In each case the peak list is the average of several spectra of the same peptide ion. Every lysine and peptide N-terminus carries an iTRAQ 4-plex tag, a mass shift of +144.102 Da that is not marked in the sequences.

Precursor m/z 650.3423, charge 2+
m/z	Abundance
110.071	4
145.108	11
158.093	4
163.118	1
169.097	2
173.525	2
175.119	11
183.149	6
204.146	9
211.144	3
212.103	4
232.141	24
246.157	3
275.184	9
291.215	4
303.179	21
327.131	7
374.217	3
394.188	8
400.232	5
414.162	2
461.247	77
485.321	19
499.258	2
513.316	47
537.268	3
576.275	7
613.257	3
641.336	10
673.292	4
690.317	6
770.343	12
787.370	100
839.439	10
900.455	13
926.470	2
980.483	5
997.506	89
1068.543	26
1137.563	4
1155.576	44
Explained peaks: y1 175.119 | y2 246.157 | y3 374.217 | y4 461.247 | y5 576.275 | y6 690.317 | y7 787.370 | y7²⁺ 394.188 | y8 900.455 | y9 997.506 | y9²⁺ 499.258 | y10 1068.543 | b1 232.141 | b2 303.179 | b3 400.232 | b4 513.316 | b7 839.439 | b8 926.470 | y1-NH3 158.093 | y6-NH3 673.292 | y7-NH3 770.343 | y9-NH3 980.483 | a1 204.146 | a2 275.184 | a4 485.321 | precursor-H2O²⁺ 641.336 | internal AP 169.097 | internal PL-CO 183.149 | internal PL 211.144 | internal PN 212.103 | internal PND 327.131 | internal PNDS 414.162 | internal PLPND 537.268 | internal PNDSQA 613.257 | tag ion 145.108
Proposed peptide: SAPLPNDSQAR (99%)
Mods: only the fixed ones
Chemical formula: C51[13C]3H90N17[15N]O19
Intensity explained: 90%
Bonds covered: 10 of 10
Order not fixed by the main ion series: none

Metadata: The sample analysed here came from Plasmodium falciparum. Precursor fragmentation: HCD.